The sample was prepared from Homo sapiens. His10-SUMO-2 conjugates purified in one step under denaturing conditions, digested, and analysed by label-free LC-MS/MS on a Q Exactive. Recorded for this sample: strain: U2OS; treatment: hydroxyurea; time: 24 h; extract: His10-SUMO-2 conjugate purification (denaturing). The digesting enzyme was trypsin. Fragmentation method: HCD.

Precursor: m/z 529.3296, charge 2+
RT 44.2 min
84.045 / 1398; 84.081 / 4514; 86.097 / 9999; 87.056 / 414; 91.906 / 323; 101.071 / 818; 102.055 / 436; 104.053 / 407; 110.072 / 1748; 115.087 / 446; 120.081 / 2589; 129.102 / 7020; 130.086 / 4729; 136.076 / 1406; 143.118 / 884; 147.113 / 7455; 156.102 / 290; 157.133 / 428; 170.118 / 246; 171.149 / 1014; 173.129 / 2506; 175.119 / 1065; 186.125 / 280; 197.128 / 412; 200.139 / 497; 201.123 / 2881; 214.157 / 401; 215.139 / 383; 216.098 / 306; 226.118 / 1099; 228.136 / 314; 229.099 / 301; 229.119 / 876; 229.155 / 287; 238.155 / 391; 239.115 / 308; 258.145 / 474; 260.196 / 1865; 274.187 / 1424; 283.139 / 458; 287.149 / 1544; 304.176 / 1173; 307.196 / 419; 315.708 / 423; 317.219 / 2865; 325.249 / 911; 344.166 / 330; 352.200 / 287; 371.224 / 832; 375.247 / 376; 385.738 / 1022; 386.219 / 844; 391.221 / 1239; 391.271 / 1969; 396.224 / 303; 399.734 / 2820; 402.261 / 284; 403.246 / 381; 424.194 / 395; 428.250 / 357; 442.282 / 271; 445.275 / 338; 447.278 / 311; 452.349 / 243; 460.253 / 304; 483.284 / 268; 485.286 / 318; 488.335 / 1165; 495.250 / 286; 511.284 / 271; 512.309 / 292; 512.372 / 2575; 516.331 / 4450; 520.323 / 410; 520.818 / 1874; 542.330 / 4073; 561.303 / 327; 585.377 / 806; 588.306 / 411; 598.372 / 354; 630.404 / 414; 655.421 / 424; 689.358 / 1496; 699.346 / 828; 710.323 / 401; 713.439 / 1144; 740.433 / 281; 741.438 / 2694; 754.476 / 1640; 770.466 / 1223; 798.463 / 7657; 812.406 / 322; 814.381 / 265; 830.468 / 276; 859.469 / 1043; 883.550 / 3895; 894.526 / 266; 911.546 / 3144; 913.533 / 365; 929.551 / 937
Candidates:
#1 FRVLPQGLK (prob. 0.99)
PTMs: none; Elemental formula: C50H84N14O11; Precursor mass error: +0.2 ppm; Source protein: Fibroblast growth factor receptor-like 1 (FGFRL1, Q8N441); Species: Homo sapiens; Residues the ladder does not order: F1-R2
Ion assignments:
| m/z | ion |
|---|---|
| 84.045 | Imm-Q-NH3 |
| 84.081 | Imm-K-NH3 |
| 86.097 | Imm-L/I |
| 101.071 | Imm-Q |
| 120.081 | Imm-F |
| 129.102 | y1-H2O |
| 130.086 | y1-NH3 |
| 147.113 | y1 |
| 226.118 | internal PQ |
| 260.196 | y2 |
| 283.139 | internal PQG |
| 287.149 | b2-NH3 |
| 304.176 | b2 |
| 307.196 | b5^2 |
| 317.219 | y3 |
| 371.224 | b6^2 |
| 375.247 | a3 |
| 386.219 | b3-NH3 |
| 391.221 | b7-NH3^2 |
| 396.224 | internal LPQG |
| 399.734 | b7^2 |
| 403.246 | b3 |
| 428.250 | y4-NH3 |
| 445.275 | y4 |
| 447.278 | b8-H2O^2 |
| 488.335 | a4 |
| 516.331 | b4 |
| 520.323 | p-H2O^2 |
| 520.818 | p-NH3^2 |
| 542.330 | y5 |
| 655.421 | y6 |
| 741.438 | b6 |
| 754.476 | y7 |
| 770.466 | a7 |
| 798.463 | b7 |
| 883.550 | a8 |
| 894.526 | b8-NH3 |
| 911.546 | b8 |